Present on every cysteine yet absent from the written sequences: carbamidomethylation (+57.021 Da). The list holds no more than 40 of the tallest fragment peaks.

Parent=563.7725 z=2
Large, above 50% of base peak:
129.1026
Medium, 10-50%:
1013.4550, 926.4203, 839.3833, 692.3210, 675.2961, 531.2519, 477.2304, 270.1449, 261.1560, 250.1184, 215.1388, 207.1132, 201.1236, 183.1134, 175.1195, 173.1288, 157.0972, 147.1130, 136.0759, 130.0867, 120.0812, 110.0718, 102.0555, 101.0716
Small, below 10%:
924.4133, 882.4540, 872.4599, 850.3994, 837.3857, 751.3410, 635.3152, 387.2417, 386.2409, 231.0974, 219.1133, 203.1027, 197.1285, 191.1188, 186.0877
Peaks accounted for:
147.11 → y1 +K
261.16 → y2 +N
477.23 → y4 +SE
692.32 → y6 +QS
839.38 → y7 +F
926.42 → y8 +S
1013.46 → y9 +S
201.12 → b2 +LS
129.10 → y1-H2O
130.09 → y1-NH3
675.30 → y6-NH3
183.11 → b2-H2O
270.14 → b3-H2O
173.13 → a2
101.07 → immonium Q
102.06 → immonium E
120.08 → immonium F
Ranking:
1. LSSFQSSENK (99%)
Calculated monoisotopic mass: 1125.5302 Da
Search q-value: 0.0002
Precursor neutral mass: 1125.530 Da

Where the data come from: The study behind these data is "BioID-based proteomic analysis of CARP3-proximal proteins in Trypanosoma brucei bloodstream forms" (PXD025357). The biological material was derived from Trypanosoma brucei. Proteins were proteolysed with trypsin. The instrument used was Q Exactive. Note that fragments of known charge are reported as if singly charged.